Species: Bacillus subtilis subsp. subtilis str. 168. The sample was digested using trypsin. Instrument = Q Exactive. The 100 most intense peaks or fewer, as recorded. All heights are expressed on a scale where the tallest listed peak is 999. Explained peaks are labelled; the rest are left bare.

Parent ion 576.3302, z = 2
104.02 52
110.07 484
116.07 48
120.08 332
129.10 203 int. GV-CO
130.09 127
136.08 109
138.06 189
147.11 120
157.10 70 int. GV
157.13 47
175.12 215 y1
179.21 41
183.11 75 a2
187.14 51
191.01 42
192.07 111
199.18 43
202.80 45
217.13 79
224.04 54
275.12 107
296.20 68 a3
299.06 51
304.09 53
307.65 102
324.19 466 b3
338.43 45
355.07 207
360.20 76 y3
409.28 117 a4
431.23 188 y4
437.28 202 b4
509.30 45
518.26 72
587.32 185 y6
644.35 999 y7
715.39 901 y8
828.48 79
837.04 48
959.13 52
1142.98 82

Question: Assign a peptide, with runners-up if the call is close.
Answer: (pyro)-QVLLAGGVAANR - 99%

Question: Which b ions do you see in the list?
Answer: b3 and b4.

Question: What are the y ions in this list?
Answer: y1, y3, y4, y6, y7 and y8.

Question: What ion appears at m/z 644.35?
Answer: The ion at m/z 644.35 is y7, corresponding to the last 7 residues (GGVAANR), charge 1+.